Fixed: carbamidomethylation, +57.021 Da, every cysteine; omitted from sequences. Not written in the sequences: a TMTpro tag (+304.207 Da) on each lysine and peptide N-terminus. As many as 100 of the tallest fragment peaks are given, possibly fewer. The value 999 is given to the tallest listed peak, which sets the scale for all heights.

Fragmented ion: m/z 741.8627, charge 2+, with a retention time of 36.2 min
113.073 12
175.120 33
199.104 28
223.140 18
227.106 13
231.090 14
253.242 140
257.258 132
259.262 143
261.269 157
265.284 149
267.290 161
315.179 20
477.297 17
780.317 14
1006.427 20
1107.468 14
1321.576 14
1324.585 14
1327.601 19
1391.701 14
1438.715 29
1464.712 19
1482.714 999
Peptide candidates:
- ATPEGTSEACR (confidence 85%)
Formula: C53[13C]7H100N16[15N]2O23S | Calculated mass: 1481.7105 Da | Error: +0.2 ppm | Bond coverage: 4 of 10 | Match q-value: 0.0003 | Cleavage: one end was not made by the enzyme
Peak identities: 175.120 = y1; 477.297 = b2; 780.317 = y7; 1006.427 = y9; 1107.468 = y10; 1482.714 = prec

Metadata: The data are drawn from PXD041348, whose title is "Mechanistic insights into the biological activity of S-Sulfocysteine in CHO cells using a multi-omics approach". This sample is of Cricetulus griseus origin. Experimental condition: run type: fraction series; strain: CHO-K1 GS; material: cells; extract: tryptic peptides, high pH reversed-phase fraction; fraction: fraction 1. The protein sample was treated with trypsin for digestion. Tandem mass spectra were obtained on timsTOF Pro.